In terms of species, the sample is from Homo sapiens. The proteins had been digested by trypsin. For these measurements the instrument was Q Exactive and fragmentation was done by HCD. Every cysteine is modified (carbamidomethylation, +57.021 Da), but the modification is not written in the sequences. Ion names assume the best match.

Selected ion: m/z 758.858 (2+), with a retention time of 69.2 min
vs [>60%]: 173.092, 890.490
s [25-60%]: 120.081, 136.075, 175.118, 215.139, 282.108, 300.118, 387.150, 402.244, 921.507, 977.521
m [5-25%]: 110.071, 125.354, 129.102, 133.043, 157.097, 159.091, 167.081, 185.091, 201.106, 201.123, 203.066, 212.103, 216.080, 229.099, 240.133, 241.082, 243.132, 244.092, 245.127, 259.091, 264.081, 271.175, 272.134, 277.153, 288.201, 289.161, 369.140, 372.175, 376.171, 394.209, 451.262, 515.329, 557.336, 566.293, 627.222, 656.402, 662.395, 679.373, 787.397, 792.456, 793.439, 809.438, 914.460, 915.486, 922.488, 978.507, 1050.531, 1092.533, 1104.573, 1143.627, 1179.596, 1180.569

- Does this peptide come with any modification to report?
  Yes, record cyclisation to pyroglutamate on the N-terminus.

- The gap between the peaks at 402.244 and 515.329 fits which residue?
  The spacing of 113.085 matches leucine or isoleucine (L/I), whose residue mass is 113.084.

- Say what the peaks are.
    890.490 y7
  977.521 y8
  120.081 immonium F
  387.150 internal-PSDS
  402.244 y3
  282.108 internal-PSD-H2O
  300.118 internal-PSD
  175.118 y1
  515.329 y4
  662.395 y5
  289.161 y2
  793.439 y6
  241.082 b2
  627.222 b6
  272.134 y2-NH3
  376.171 internal-PMF

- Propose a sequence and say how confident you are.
  (-17.03)-QEPSDSPMFIINR (prob. 99%)

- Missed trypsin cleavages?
  Count: 0.

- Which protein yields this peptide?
  Desmoglein-1 (DSG1, Q02413), residues 201 to 213.

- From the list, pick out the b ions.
  b2 and b6.